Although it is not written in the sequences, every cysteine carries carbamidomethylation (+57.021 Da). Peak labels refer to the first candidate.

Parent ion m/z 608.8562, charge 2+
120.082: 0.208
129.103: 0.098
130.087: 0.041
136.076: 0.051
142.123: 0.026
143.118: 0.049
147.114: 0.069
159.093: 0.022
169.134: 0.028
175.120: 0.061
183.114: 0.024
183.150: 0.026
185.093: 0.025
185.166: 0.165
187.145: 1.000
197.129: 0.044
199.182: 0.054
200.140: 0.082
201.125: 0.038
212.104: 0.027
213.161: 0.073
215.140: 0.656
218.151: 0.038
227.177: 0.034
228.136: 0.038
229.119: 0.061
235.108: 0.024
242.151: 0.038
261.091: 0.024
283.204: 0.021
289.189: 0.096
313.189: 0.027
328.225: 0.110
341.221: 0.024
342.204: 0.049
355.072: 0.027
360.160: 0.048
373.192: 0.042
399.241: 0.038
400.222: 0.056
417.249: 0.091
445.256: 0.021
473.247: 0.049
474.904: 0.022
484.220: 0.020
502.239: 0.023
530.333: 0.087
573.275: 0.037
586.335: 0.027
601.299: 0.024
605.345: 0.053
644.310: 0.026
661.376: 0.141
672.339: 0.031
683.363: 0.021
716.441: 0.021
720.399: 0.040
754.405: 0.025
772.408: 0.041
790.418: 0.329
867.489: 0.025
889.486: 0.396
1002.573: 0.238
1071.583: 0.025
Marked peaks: 147.114: y1 | 218.151: y2 | 289.189: y3 | 417.249: y4 | 530.333: y5 | 661.376: y6 | 790.418: y7 | 889.486: y8 | 1002.573: y9 | 215.140: b2 | 328.225: b3 | 129.103: y1-H2O | 130.087: y1-NH3 | 200.140: y2-H2O | 201.125: y2-NH3 | 399.241: y4-H2O | 400.222: y4-NH3 | 772.408: y7-H2O | 197.129: b2-H2O | 187.145: a2 | 185.166: int IV-CO | 199.182: int LI-CO | 213.161: int IV | 227.177: int LI | 229.119: int VE | 242.151: int LQ | 261.091: int EM | 313.189: int LQA | 342.204: int IVE | 360.160: int VEM | 373.192: int MLQ | 473.247: int IVEM | 502.239: int EMLQ
Peptide matches:
#1 TLIVEMLQAAK (99%)
PTMs: none; Molecular formula: C54H97N13O16S; Monoisotopic mass: 1215.6897 Da; Mass error: +6.7 ppm; Order not fixed by the main ion series: T1-L2

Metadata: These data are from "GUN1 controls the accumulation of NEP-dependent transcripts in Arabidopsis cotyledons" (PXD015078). This one is from Arabidopsis thaliana. Recorded for this sample: strain: Col-0; genotype: wild type; material: seedlings (cotyledons); treatment: lincomycin; time: 6 days after sowing; extract: soluble protein fraction. Peptides were produced with trypsin as the protease. These spectra were measured on Q Exactive.